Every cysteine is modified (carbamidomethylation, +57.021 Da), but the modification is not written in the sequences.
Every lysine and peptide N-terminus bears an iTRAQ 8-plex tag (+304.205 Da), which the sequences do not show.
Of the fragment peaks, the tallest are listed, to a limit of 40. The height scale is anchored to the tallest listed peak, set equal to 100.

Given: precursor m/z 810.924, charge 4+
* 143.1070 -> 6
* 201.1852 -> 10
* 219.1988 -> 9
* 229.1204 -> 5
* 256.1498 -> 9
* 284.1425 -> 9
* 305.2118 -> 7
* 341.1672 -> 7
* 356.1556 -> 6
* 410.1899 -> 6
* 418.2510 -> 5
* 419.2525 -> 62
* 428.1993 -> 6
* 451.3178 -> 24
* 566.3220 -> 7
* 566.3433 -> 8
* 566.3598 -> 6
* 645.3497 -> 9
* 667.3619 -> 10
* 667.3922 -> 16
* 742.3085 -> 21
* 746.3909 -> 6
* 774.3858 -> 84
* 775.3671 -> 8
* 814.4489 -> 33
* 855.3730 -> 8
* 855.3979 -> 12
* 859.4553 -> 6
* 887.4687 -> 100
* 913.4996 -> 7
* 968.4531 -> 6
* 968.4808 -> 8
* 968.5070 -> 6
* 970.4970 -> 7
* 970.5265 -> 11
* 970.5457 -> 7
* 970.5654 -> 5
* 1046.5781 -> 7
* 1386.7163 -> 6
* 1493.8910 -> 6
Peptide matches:
  NPEEIPWGSAGADIIVESTGVFTDK 0.90
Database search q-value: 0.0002
Measured neutral mass: 3239.667 Da
Ion assignments:
887.4687 → b(5)
774.3858 → b(4)
419.2525 → b(1)
814.4489 → y(4)
451.3178 → y(1)
667.3922 → y(3)
645.3497 → b(3)
566.3433 → y(2)
970.5457 → y(6)
305.2118 → whole tag
746.3909 → a(4)
1386.7163 → y(10)

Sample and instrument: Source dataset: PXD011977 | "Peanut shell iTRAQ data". Material from Arachis hypogaea was analysed. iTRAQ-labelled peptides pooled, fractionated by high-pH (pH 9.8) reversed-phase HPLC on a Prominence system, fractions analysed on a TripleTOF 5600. Sample details: run type: fraction series; material: shell; extract: high-pH reversed-phase peptide fraction; itraq channels: mixed treatment conditions. Proteolysis: trypsin. Measurements were performed with TripleTOF 5600 as the instrument.